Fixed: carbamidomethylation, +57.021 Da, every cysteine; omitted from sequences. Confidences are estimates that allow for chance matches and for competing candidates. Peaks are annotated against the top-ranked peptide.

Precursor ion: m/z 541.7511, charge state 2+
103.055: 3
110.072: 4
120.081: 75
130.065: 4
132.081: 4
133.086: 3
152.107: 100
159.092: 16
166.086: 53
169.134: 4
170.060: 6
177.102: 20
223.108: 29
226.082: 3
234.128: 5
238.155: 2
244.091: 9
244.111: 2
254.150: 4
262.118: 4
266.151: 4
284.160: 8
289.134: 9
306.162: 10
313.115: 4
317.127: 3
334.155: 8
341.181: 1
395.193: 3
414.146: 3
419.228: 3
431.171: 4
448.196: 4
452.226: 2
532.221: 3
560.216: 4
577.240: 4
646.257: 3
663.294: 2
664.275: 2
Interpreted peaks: 166.086 is y(1), 223.108 is y(2), 419.228 is y(3), 334.155 is b(2), 448.196 is b(3), 577.240 is b(4), 664.275 is b(5), 431.171 is b(3)-NH3, 560.216 is b(4)-NH3, 646.257 is b(5)-H2O, 306.162 is a(2), 226.082 is internal-NE-H2O, 244.091 is internal-NE, 254.150 is internal-K(cr)G, 262.118 is internal-FN, 266.151 is internal-SK(cr)-H2O, 284.160 is internal-SK(cr), 341.181 is internal-SK(cr)G, 120.081 is immonium F, 159.092 is immonium W
Putative IDs:
#1 WFNESK(cr)GF - 0.90
Modified residues: crotonylation on K6; Calculated monoisotopic mass: 1081.4869 Da; Error: +0.7 ppm; Bonds covered: 6 of 7; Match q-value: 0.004; Observed mass: 1081.488 Da; Cleavage: one end was not made by the enzyme; Residues whose order the peaks leave open: W1-F2

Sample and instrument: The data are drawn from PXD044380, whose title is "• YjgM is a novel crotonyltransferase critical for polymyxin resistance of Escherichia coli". The sample under study is from Escherichia coli. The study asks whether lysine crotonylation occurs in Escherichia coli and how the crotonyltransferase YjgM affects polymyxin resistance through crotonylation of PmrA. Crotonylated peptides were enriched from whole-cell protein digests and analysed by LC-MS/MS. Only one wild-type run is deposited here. Recorded for this sample: material: whole-cell protein; genotype: wild type; extract: crotonyl-lysine peptide enrichment. Digested with trypsin. MS/MS on Q Exactive, fragmentation by HCD.